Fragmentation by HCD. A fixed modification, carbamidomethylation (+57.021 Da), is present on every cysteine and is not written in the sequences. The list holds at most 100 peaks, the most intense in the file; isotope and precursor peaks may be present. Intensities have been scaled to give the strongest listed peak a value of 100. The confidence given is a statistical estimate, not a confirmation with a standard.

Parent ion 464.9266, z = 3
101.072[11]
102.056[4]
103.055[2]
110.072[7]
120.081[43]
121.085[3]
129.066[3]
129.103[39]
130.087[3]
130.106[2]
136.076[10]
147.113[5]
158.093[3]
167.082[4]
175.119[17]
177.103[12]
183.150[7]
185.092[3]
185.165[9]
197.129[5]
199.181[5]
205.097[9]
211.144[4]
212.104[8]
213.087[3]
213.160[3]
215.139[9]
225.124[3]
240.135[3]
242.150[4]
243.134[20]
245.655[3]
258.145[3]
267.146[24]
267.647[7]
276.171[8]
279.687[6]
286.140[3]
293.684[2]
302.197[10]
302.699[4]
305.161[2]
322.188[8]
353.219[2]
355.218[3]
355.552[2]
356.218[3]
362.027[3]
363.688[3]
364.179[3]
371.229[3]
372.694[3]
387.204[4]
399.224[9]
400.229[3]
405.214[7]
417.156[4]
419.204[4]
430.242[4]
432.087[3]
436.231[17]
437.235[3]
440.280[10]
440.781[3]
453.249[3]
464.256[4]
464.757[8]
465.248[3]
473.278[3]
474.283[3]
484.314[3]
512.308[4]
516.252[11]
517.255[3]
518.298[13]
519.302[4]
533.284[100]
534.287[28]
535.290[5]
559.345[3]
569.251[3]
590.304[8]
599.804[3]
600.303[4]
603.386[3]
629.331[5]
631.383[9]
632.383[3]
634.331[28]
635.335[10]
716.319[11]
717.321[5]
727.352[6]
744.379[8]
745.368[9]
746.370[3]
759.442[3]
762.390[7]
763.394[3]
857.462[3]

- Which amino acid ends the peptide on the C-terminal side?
  Arginine, R.

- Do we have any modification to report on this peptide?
  Negative.

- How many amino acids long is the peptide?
  The peptide has 11 residues.

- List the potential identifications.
  FKELLQTPNFR
Confidence in the match: 99%

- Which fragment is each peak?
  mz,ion
175.119,y1
322.188,y2
436.231,y3
533.284,y4
267.146,y4(2+)
634.331,y5
762.390,y6
276.171,b2
405.214,b3
518.298,b4
631.383,b5
759.442,b6
158.093,y1-NH3
305.161,y2-NH3
419.204,y3-NH3
516.252,y4-NH3
744.379,y6-H2O
745.368,y6-NH3
372.694,y6-H2O(2+)
857.462,y7-H2O
387.204,b3-H2O
603.386,a5
212.104,internal PN
215.139,internal EL-CO
225.124,internal EL-H2O
240.135,internal KE-H2O
242.150,internal LQ
243.134,internal EL
258.145,internal KE
353.219,internal KEL-H2O
356.218,internal ELL
371.229,internal KEL
484.314,internal KELL
101.072,immonium Q
102.056,immonium E
120.081,immonium F
121.085,immonium F 13C
267.647,y4(2+) 13C
437.235,y3 13C
517.255,y4-NH3 13C
519.302,b4 13C
534.287,y4 13C
535.290,y4 13C2
632.383,b5 13C
635.335,y5 13C
746.370,y6-NH3 13C
763.394,y6 13C

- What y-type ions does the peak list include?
  y1, y2, y3, y4, y5 and y6.